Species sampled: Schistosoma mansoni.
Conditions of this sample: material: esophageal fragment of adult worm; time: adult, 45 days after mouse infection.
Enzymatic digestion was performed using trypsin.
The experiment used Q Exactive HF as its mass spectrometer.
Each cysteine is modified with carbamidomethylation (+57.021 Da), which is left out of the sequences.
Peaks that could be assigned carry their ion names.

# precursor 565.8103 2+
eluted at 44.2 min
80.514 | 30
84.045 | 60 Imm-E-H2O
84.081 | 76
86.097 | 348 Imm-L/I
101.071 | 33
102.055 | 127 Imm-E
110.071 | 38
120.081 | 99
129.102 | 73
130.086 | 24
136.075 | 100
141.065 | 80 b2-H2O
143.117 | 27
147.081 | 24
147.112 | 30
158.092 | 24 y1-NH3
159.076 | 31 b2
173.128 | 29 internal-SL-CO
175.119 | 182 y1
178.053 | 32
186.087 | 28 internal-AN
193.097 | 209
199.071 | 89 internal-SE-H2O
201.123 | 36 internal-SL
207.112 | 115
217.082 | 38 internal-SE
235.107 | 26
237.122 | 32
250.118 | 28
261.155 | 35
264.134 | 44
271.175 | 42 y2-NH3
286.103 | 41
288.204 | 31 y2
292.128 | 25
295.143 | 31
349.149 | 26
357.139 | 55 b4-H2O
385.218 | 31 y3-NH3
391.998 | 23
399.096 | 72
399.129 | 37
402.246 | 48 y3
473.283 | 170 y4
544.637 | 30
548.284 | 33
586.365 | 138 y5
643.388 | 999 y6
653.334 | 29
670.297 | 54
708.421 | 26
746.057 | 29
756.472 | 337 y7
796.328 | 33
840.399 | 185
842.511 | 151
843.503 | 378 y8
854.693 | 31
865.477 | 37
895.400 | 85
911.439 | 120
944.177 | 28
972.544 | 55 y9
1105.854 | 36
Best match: ASESLGLANIR (confidence 99%)
Mods: none
Formula: C47H83N15O17
Theoretical neutral mass: 1129.6091 Da
Explained intensity: 60%
Bonds covered: 9 of 10
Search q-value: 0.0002
Protein match: Nuclear pore membrane glycoprotein gp210-related (A0A3Q0KNR4)
Order not shown by the fragments: A1-S2